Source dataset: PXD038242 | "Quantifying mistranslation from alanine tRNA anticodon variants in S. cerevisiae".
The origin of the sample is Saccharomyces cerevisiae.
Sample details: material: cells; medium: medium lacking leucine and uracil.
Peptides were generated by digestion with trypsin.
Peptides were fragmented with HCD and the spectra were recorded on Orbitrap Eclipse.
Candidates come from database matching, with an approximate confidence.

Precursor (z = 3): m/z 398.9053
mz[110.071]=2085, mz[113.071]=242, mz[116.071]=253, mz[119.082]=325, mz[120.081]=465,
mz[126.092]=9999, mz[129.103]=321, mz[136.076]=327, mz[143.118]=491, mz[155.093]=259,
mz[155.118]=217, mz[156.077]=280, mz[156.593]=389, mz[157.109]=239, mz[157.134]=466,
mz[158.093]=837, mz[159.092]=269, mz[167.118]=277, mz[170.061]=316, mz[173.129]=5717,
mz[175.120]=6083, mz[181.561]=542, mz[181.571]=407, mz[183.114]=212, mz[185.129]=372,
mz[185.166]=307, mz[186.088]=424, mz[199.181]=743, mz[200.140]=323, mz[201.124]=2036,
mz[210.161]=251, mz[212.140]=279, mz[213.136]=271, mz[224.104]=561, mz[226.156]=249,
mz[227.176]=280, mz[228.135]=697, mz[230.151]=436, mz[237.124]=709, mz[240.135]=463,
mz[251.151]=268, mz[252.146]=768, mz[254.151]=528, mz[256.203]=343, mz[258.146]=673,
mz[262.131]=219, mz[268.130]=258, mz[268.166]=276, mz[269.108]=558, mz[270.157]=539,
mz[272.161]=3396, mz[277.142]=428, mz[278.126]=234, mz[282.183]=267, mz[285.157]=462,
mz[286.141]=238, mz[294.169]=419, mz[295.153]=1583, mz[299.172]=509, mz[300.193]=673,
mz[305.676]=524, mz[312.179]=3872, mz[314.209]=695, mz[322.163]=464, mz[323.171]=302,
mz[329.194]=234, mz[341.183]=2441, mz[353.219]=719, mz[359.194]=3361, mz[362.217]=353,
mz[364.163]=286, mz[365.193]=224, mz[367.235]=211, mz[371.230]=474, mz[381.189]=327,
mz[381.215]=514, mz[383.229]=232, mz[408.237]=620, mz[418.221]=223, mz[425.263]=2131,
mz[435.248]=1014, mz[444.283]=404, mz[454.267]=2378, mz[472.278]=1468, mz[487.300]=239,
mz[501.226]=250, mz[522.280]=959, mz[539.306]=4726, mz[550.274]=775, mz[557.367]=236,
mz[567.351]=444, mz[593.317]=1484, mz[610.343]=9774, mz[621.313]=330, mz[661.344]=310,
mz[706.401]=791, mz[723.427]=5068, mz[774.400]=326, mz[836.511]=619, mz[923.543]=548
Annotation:
175.12,y1
312.18,y2
156.59,y2²⁺
425.26,y3
213.14,y3²⁺
539.31,y4
270.16,y4²⁺
610.34,y5
305.68,y5²⁺
723.43,y6
362.22,y6²⁺
836.51,y7
923.54,y8
272.16,b2
359.19,b3
472.28,b4
157.11,y1-H2O
158.09,y1-NH3
294.17,y2-H2O
295.15,y2-NH3
408.24,y3-NH3
522.28,y4-NH3
593.32,y5-NH3
706.40,y6-NH3
254.15,b2-H2O
341.18,b3-H2O
454.27,b4-H2O
567.35,b5-H2O
444.28,a4
157.13,IA-CO internal
173.13,SL-CO internal
183.11,SL-H2O internal
185.13,IA internal
186.09,AN internal
199.18,LI-CO internal
200.14,NI-CO internal
201.12,SL internal
227.18,LI internal
228.14,NI internal
230.15,K[Acetyl]S-CO internal
240.14,K[Acetyl]S-H2O internal
251.15,IH internal
258.15,K[Acetyl]S internal
299.17,IAN internal
314.21,SLI internal
353.22,K[Acetyl]SL-H2O internal
365.19,NIH internal
371.23,K[Acetyl]SL internal
110.07,Imm-H
126.09,Imm-K(ac)-NH3
143.12,Imm-K(ac)
Top candidate: TK[Acetyl]SLIANIHR
Confidence: 90%
Runners-up: [Acetyl]-TKSLIANIHR 10%
The site of the modification is ambiguous.
PTMs: acetylation on K2; Chemical formula: C52H91N17O15; Bonds covered: 8 of 9; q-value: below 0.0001; Protein's organism: Saccharomyces cerevisiae; Neutral mass: 1193.694 Da